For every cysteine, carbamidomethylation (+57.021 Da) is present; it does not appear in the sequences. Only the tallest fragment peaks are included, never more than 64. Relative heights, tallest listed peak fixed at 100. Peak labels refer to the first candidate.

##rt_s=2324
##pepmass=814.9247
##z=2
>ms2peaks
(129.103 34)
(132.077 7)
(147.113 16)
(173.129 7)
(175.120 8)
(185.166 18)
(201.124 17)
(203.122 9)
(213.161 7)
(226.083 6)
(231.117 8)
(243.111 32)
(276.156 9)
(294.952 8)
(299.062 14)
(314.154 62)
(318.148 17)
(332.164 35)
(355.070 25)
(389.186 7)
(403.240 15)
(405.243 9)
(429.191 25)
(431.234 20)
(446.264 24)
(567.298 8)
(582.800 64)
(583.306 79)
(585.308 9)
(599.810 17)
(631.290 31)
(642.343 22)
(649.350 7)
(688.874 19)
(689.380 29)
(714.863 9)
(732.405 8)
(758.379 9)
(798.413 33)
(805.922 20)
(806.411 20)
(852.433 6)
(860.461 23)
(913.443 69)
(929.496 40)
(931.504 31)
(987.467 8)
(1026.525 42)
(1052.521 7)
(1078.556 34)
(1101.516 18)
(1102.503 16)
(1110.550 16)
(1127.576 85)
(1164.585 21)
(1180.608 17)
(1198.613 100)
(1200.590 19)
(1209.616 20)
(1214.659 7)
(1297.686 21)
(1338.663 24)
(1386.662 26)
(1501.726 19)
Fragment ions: 147.113 y1, 276.156 y2, 446.264 y4, 798.413 y7, 913.443 y8, 1026.525 y9, 1127.576 y10, 1198.613 y11, 599.810 y11++, 1297.686 y12, 649.350 y12++, 714.863 y13++, 758.379 y14++, 201.124 b2, 332.164 b3, 431.234 b4, 129.103 y1-H2O, 1110.550 y10-NH3, 1180.608 y11-H2O, 314.154 b3-H2O, 585.308 b6-H2O, 173.129 a2, 403.240 a4, 805.922 p-H2O++, 806.411 p-NH3++, 203.122 internal-MV-CO, 231.117 internal-MV, 318.148 internal-SMV, 389.186 internal-SMVA
Assignment: LSMVATIDSQHGIEK (prob. 0.99)
Calculated mass: 1627.8240 Da
Precursor error: +6.7 ppm
From protein: von Willebrand factor A domain-containing protein 5A (VWA5A, O00534)
Position in protein: 180-194
Species: Homo sapiens
Stretches of unproven order: S9-H11, G12-I13

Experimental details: The specimen is from Homo sapiens. The fragments were produced by HCD.